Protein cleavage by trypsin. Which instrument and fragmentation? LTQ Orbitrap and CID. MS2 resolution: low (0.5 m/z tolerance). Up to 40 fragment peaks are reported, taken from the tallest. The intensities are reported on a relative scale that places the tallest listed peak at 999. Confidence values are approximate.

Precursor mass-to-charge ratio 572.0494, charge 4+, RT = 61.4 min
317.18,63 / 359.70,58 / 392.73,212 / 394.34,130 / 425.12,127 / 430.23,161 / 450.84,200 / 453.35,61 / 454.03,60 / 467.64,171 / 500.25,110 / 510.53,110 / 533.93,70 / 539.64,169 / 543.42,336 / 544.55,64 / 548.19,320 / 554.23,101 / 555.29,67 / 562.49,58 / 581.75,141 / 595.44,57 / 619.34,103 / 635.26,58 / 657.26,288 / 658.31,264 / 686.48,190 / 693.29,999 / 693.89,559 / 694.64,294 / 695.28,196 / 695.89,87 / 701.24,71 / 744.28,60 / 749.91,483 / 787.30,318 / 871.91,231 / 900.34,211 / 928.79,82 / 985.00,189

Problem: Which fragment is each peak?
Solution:
317.18 → y3 +LGK
430.23 → y4 +I
543.42 → y5 +I
787.30 → y7 +ED
900.34 → y8 +L
450.84 → y8 2+
392.73 → b10 3+
425.12 → b11 3+ +P
693.29 → b12 2+ +I
749.91 → b13 2+ +L
500.25 → b13 3+
871.91 → b15 2+ +ED
581.75 → b15 3+
928.79 → b16 2+ +I
985.00 → b17 2+ +I
657.26 → b17 3+
595.44 → y11-H2O 2+
539.64 → b9 2+ or b10-H3PO4 2+
619.34 → b6-H3PO4 or b16 3+
544.55 → y5 iso1

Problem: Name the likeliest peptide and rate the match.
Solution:
  KGPRT[+79.9663]PS[+79.9663]PPPPILEDIILGK, probability 0.99

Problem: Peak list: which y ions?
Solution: y3, y4, y5, y7 and y8.

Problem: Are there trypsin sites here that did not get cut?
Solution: 2 altogether: after K1 and R4.

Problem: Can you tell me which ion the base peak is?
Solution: The signal at m/z 693.29 corresponds to b12 2+, namely the first 12 residues (KGPRTPSPPPPI), charge 2+.

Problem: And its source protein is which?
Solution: Zinc finger CCCH domain-containing protein 13 (Zc3h13, E9Q784), residues 259 to 278.